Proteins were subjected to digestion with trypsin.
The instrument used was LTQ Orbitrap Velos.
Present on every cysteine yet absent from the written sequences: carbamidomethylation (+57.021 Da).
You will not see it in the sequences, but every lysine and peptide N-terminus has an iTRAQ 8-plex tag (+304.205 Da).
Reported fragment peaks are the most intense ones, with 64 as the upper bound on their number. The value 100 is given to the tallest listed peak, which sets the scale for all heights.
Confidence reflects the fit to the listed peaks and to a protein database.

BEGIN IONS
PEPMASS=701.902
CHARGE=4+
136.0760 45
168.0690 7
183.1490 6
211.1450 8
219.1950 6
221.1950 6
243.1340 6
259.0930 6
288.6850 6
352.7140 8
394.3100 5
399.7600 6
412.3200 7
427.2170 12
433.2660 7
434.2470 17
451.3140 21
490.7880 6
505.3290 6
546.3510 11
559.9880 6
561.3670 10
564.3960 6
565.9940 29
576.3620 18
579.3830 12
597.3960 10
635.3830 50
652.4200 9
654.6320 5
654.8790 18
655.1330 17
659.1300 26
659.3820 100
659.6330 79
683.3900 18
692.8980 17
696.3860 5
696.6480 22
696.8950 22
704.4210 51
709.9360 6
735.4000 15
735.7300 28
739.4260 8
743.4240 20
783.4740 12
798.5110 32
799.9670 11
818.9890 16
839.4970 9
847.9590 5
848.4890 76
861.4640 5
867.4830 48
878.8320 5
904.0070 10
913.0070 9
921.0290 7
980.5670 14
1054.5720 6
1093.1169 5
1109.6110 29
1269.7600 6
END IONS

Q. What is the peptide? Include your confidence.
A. SLAQYLEPLTDPNFLPHIK (almost certain)

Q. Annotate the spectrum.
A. 451.3140 = y1, 564.3960 = y2, 798.5110 = y4, 399.7600 = y4^2+, 1269.7600 = y8, 635.3830 = y8^2+, 692.8980 = y9^2+, 743.4240 = y10^2+, 799.9670 = y11^2+, 848.4890 = y12^2+, 565.9940 = y12^3+, 913.0070 = y13^2+, 505.3290 = b2, 576.3620 = b3, 704.4210 = b4, 867.4830 = b5, 980.5670 = b6, 1109.6110 = b7, 904.0070 = y13-H2O^2+, 183.1490 = internal PL-CO, 211.1450 = internal PL, 243.1340 = internal LE, 427.2170 = internal PLTD, 136.0760 = imm. Y

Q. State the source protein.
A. Lysine 2,3-aminomutase (PTTT1_LOCUS54020, A0A8J9SGT4), residues 228 to 246.

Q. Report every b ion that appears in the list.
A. b2, b3, b4, b5, b6 and b7.